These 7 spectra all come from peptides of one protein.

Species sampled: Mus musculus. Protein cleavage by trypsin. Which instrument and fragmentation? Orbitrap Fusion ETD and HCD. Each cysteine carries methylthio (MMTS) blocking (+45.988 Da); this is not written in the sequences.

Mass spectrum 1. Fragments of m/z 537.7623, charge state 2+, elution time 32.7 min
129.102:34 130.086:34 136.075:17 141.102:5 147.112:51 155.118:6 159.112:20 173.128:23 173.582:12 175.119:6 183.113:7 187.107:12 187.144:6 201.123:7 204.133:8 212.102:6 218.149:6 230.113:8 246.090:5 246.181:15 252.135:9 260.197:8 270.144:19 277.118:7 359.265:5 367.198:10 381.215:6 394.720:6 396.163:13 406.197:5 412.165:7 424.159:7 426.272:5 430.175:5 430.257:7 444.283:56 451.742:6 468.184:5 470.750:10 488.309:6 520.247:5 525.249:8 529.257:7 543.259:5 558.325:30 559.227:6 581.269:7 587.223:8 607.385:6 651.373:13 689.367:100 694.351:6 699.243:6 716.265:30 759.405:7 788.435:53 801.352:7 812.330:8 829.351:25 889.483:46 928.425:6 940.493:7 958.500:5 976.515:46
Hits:
- GDNHYELVK	confident
Assigned peaks:
129.102 34 y1-18
130.086 34 y1-17
136.075 17 Y immonium
141.102 5 n/a
147.112 51 y1
155.118 6 n/a
159.112 20 n/a
173.128 23 n/a
173.582 12 n/a
175.119 6 n/a
183.113 7 n/a
187.107 12 n/a
187.144 6 n/a
201.123 7 n/a
204.133 8 n/a
212.102 6 n/a
218.149 6 n/a
230.113 8 n/a
246.090 5 n/a
246.181 15 y2
252.135 9 n/a
260.197 8 n/a
270.144 19 n/a
277.118 7 n/a
359.265 5 y3
367.198 10 n/a
381.215 6 n/a
394.720 6 y6^2+
396.163 13 a4
406.197 5 int YEL
412.165 7 int HYE-18
424.159 7 b4
426.272 5 n/a
430.175 5 int HYE
430.257 7 n/a
444.283 56 n/a
451.742 6 y7^2+
468.184 5 n/a
470.750 10 n/a
488.309 6 y4
520.247 5 n/a
525.249 8 n/a
529.257 7 parent-17^2+
543.259 5 int HYEL
558.325 30 n/a
559.227 6 a5
581.269 7 n/a
587.223 8 b5
607.385 6 n/a
651.373 13 y5
689.367 100 n/a
694.351 6 n/a
699.243 6 b6-17
716.265 30 b6
759.405 7 n/a
788.435 53 y6
801.352 7 a7
812.330 8 b7-17
829.351 25 b7
889.483 46 n/a
928.425 6 b8
940.493 7 n/a
958.500 5 n/a
976.515 46 n/a

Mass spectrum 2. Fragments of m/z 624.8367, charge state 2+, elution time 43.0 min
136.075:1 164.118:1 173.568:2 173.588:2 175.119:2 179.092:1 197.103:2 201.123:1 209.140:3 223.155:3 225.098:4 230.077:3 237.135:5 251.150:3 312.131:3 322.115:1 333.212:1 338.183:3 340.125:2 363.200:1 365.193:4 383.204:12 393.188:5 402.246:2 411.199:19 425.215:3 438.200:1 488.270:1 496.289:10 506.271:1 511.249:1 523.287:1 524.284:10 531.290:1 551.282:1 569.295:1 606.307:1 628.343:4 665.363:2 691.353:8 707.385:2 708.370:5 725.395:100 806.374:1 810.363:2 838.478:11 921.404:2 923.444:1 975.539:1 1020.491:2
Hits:
- VSSHIPPENIR	confident
Assigned peaks:
136.075 1 n/a
164.118 1 n/a
173.568 2 n/a
173.588 2 n/a
175.119 2 y1
179.092 1 n/a
197.103 2 int SH-28
201.123 1 n/a
209.140 3 n/a
223.155 3 int HI-28
225.098 4 int SH
230.077 3 n/a
237.135 5 n/a
251.150 3 int HI
312.131 3 int SSH
322.115 1 n/a
333.212 1 n/a
338.183 3 int SHI
340.125 2 n/a
363.200 1 y6^2+
365.193 4 n/a
383.204 12 a4
393.188 5 b4-18
402.246 2 y3
411.199 19 b4
425.215 3 int SSHI
438.200 1 int PPEN
488.270 1 y8^2+
496.289 10 a5
506.271 1 b5-18
511.249 1 n/a
523.287 1 n/a
524.284 10 b5
531.290 1 y4
551.282 1 int PPENI
569.295 1 n/a
606.307 1 n/a
628.343 4 y5
665.363 2 n/a
691.353 8 n/a
707.385 2 y6-18
708.370 5 y6-17
725.395 100 y6
806.374 1 n/a
810.363 2 n/a
838.478 11 y7
921.404 2 n/a
923.444 1 n/a
975.539 1 y8
1020.491 2 n/a

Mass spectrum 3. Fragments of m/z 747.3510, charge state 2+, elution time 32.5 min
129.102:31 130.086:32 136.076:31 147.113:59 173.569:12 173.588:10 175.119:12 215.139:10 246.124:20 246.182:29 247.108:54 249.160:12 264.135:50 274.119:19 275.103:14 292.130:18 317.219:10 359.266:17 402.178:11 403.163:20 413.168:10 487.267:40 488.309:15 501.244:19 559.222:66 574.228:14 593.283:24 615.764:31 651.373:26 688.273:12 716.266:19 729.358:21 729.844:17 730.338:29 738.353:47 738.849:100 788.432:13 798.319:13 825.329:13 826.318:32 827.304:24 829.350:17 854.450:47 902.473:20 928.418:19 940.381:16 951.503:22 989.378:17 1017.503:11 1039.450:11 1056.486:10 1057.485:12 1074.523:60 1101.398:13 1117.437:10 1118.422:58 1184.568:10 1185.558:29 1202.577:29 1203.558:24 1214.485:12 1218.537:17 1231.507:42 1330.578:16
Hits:
- QYQGDNHYELVK	confident
Assigned peaks:
129.102 31 y1-18
130.086 32 y1-17
136.076 31 Y immonium
147.113 59 y1
173.569 12 n/a
173.588 10 n/a
175.119 12 n/a
215.139 10 n/a
246.124 20 n/a
246.182 29 y2
247.108 54 n/a
249.160 12 n/a
264.135 50 a2
274.119 19 b2-18
275.103 14 b2-17
292.130 18 b2
317.219 10 n/a
359.266 17 y3
402.178 11 b3-18
403.163 20 b3-17
413.168 10 b7-18^2+
487.267 40 n/a
488.309 15 y4
501.244 19 n/a
559.222 66 b9-18^2+
574.228 14 b5-18
593.283 24 y10-17^2+
615.764 31 b10-18^2+
651.373 26 y5
688.273 12 b6-18
716.266 19 n/a
729.358 21 n/a
729.844 17 n/a
730.338 29 n/a
738.353 47 parent-18^2+
738.849 100 parent-17^2+
788.432 13 y6
798.319 13 n/a
825.329 13 b7-18
826.318 32 b7-17
827.304 24 n/a
829.350 17 n/a
854.450 47 n/a
902.473 20 y7
928.418 19 n/a
940.381 16 n/a
951.503 22 n/a
989.378 17 b8-17
1017.503 11 y8
1039.450 11 n/a
1056.486 10 n/a
1057.485 12 n/a
1074.523 60 y9
1101.398 13 n/a
1117.437 10 b9-18
1118.422 58 b9-17
1184.568 10 y10-18
1185.558 29 y10-17
1202.577 29 y10
1203.558 24 n/a
1214.485 12 n/a
1218.537 17 n/a
1231.507 42 b10-17
1330.578 16 b11-17

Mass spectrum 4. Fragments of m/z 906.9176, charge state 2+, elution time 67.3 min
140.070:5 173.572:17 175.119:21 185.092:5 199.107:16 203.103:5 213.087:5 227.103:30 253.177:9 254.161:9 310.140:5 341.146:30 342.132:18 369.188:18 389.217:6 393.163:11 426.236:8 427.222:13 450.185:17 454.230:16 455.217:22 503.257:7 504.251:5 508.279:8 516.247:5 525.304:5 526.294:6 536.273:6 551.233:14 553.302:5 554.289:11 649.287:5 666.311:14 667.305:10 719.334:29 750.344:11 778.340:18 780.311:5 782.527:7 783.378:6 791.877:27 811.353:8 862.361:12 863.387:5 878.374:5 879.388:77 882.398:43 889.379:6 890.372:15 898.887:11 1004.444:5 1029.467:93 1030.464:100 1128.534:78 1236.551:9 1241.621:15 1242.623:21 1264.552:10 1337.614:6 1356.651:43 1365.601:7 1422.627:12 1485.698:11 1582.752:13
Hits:
- ETPEN(+0.98)LVFYSENVDR	confident
Assigned peaks:
140.070 5 n/a
173.572 17 n/a
175.119 21 y1
185.092 5 n/a
199.107 16 n/a
203.103 5 a2
213.087 5 b2-18
227.103 30 n/a
253.177 9 n/a
254.161 9 n/a
310.140 5 b3-18
341.146 30 n/a
342.132 18 int PEN(+0.98)
369.188 18 n/a
389.217 6 y3
393.163 11 n/a
426.236 8 n/a
427.222 13 n/a
450.185 17 n/a
454.230 16 n/a
455.217 22 int PEN(+0.98)L
503.257 7 y4
504.251 5 n/a
508.279 8 n/a
516.247 5 n/a
525.304 5 n/a
526.294 6 n/a
536.273 6 n/a
551.233 14 n/a
553.302 5 n/a
554.289 11 n/a
649.287 5 n/a
666.311 14 n/a
667.305 10 b6-18
719.334 29 y6
750.344 11 n/a
778.340 18 n/a
780.311 5 n/a
782.527 7 n/a
783.378 6 n/a
791.877 27 y13^2+
811.353 8 n/a
862.361 12 n/a
863.387 5 n/a
878.374 5 n/a
879.388 77 n/a
882.398 43 y7
889.379 6 n/a
890.372 15 n/a
898.887 11 n/a
1004.444 5 n/a
1029.467 93 y8
1030.464 100 y8 isotope
1128.534 78 y9
1236.551 9 n/a
1241.621 15 y10
1242.623 21 y10 isotope
1264.552 10 n/a
1337.614 6 n/a
1356.651 43 y11
1365.601 7 n/a
1422.627 12 n/a
1485.698 11 y12
1582.752 13 y13

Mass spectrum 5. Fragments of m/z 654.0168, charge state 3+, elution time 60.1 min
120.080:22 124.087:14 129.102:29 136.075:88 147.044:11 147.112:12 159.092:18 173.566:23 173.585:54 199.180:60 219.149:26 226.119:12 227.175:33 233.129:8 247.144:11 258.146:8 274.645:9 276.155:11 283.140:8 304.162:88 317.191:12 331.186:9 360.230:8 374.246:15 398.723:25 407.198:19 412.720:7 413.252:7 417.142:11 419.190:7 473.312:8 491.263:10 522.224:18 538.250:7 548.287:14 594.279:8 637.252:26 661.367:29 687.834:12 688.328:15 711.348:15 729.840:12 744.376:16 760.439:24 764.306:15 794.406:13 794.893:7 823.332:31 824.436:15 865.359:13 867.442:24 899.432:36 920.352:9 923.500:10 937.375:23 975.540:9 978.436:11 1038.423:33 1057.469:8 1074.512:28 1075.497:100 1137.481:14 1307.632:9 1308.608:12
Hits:
- LIFVLGNKPLTSEEN(+0.98)ER	confident
Assigned peaks:
120.080 22 F immonium
124.087 14 n/a
129.102 29 n/a
136.075 88 n/a
147.044 11 n/a
147.112 12 n/a
159.092 18 n/a
173.566 23 n/a
173.585 54 n/a
199.180 60 a2
219.149 26 n/a
226.119 12 n/a
227.175 33 b2
233.129 8 n/a
247.144 11 n/a
258.146 8 n/a
274.645 9 n/a
276.155 11 n/a
283.140 8 n/a
304.162 88 y2
317.191 12 n/a
331.186 9 n/a
360.230 8 int IFV
374.246 15 b3
398.723 25 n/a
407.198 19 n/a
412.720 7 n/a
413.252 7 int LGNK
417.142 11 n/a
419.190 7 y3
473.312 8 b4
491.263 10 n/a
522.224 18 n/a
538.250 7 y9^2+
548.287 14 n/a
594.279 8 n/a
637.252 26 n/a
661.367 29 n/a
687.834 12 y12^2+
688.328 15 n/a
711.348 15 n/a
729.840 12 n/a
744.376 16 y13^2+
760.439 24 n/a
764.306 15 y6
794.406 13 n/a
794.893 7 n/a
823.332 31 n/a
824.436 15 n/a
865.359 13 y7
867.442 24 y15^2+
899.432 36 n/a
920.352 9 n/a
923.500 10 n/a
937.375 23 n/a
975.540 9 n/a
978.436 11 y8
1038.423 33 n/a
1057.469 8 y9-18
1074.512 28 n/a
1075.497 100 y9
1137.481 14 n/a
1307.632 9 n/a
1308.608 12 n/a

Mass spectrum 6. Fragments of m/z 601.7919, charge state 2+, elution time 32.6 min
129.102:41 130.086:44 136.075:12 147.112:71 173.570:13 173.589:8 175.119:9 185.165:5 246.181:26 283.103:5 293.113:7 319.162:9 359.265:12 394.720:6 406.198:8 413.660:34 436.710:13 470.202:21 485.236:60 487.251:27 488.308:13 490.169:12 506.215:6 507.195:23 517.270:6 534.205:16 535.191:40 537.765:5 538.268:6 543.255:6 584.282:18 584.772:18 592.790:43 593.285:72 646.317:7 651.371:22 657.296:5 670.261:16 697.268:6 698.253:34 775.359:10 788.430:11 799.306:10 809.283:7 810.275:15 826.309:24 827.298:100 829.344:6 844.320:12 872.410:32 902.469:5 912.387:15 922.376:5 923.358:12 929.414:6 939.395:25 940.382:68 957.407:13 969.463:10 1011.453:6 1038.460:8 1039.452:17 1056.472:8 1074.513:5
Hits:
- QGDNHYELVK	confident
Assigned peaks:
129.102 41 y1-18
130.086 44 y1-17
136.075 12 Y immonium
147.112 71 y1
173.570 13 n/a
173.589 8 n/a
175.119 9 n/a
185.165 5 n/a
246.181 26 y2
283.103 5 b3-18
293.113 7 int YE
319.162 9 n/a
359.265 12 y3
394.720 6 y6^2+
406.198 8 int YEL
413.660 34 b7-18^2+
436.710 13 n/a
470.202 21 b8-18^2+
485.236 60 n/a
487.251 27 n/a
488.308 13 y4
490.169 12 n/a
506.215 6 n/a
507.195 23 n/a
517.270 6 n/a
534.205 16 b5-18
535.191 40 b5-17
537.765 5 y9^2+
538.268 6 y9^2+ isotope
543.255 6 int HYEL
584.282 18 n/a
584.772 18 n/a
592.790 43 parent-18^2+
593.285 72 parent-17^2+
646.317 7 n/a
651.371 22 y5
657.296 5 n/a
670.261 16 n/a
697.268 6 b6-18
698.253 34 b6-17
775.359 10 n/a
788.430 11 y6
799.306 10 n/a
809.283 7 n/a
810.275 15 n/a
826.309 24 b7-18
827.298 100 b7-17
829.344 6 n/a
844.320 12 b7
872.410 32 n/a
902.469 5 y7
912.387 15 n/a
922.376 5 n/a
923.358 12 n/a
929.414 6 a8
939.395 25 b8-18
940.382 68 b8-17
957.407 13 b8
969.463 10 n/a
1011.453 6 n/a
1038.460 8 b9-18
1039.452 17 b9-17
1056.472 8 b9
1074.513 5 y9

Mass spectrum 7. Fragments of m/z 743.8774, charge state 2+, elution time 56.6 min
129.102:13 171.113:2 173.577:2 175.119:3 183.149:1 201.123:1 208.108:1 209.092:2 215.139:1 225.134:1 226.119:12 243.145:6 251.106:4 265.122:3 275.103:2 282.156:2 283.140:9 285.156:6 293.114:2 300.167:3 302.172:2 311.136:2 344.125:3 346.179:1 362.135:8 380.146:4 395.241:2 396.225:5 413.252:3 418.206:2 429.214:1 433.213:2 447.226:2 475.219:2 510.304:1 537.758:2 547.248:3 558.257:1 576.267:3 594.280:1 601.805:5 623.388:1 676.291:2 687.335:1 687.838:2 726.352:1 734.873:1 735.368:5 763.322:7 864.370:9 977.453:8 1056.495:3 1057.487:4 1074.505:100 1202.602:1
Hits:
- LGNKPLTSEENER	confident
Assigned peaks:
129.102 13 n/a
171.113 2 b2
173.577 2 n/a
175.119 3 y1
183.149 1 n/a
201.123 1 n/a
208.108 1 n/a
209.092 2 n/a
215.139 1 int LT
225.134 1 n/a
226.119 12 n/a
243.145 6 int NK
251.106 4 n/a
265.122 3 n/a
275.103 2 n/a
282.156 2 n/a
283.140 9 n/a
285.156 6 b3
293.114 2 n/a
300.167 3 int GNK
302.172 2 int LTS
311.136 2 n/a
344.125 3 n/a
346.179 1 n/a
362.135 8 n/a
380.146 4 n/a
395.241 2 b4-18
396.225 5 b4-17
413.252 3 b4
418.206 2 y3
429.214 1 n/a
433.213 2 n/a
447.226 2 n/a
475.219 2 n/a
510.304 1 b5
537.758 2 y9^2+
547.248 3 y4
558.257 1 n/a
576.267 3 n/a
594.280 1 n/a
601.805 5 y10^2+
623.388 1 b6
676.291 2 y5
687.335 1 y12^2+
687.838 2 y12^2+ isotope
726.352 1 n/a
734.873 1 parent-18^2+
735.368 5 parent-17^2+
763.322 7 y6
864.370 9 y7
977.453 8 y8
1056.495 3 y9-18
1057.487 4 y9-17
1074.505 100 y9
1202.602 1 y10

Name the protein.
Predicted gene 5938 (Gm5938, A2AEN9).

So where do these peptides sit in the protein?
QYQGDNHYELVK (88-99), QGDNHYELVK (90-99), GDNHYELVK (91-99), ETPENLVFYSENVDR (100-114), LIFVLGNKPLTSEENER (121-137), LGNKPLTSEENER (125-137), VSSHIPPENIR (143-153).

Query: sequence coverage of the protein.
Of 163 residues, they cover 55 (34%).